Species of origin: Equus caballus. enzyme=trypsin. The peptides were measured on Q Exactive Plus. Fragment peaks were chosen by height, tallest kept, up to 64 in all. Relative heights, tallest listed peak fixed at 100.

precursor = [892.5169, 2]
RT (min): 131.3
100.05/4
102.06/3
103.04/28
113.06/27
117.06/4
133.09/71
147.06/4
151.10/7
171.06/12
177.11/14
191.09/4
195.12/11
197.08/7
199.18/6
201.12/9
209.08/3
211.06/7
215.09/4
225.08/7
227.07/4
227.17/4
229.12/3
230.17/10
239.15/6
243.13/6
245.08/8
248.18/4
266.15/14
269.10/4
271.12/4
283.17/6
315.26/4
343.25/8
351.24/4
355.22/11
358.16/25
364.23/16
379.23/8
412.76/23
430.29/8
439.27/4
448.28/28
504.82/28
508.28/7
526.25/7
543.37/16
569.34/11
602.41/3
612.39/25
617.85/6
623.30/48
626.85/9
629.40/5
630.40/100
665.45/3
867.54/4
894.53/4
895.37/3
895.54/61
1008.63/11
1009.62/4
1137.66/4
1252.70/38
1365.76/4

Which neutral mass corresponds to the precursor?
Evaluating 2 × (m/z − 1.00728) gives 1783.019 Da.

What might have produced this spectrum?
  [TMT6plex]-LSLSPPAIEDLLLSS, confident, 98%

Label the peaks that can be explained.
102.06	E immonium
230.17	cleaved tag
266.15	internal PPA
315.26	a1+
343.25	b1+
358.16	internal IED
379.23	internal PPAI
430.29	b2+
508.28	internal PPAIE
526.25	internal PAIED
543.37	b3+
602.41	a4+
612.39	b4-H2O+
623.30	internal PPAIED
630.40	b4+
895.54	b7+
1008.63	b8+
1137.66	b9+
1252.70	b10+
1365.76	b11+

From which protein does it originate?
Ig-like domain-containing protein (A0A9L0SDG9), residues 158 to 172 (shared; other genes: 8).

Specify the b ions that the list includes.
b1, b2, b3, b4, b7, b8, b9, b10 and b11.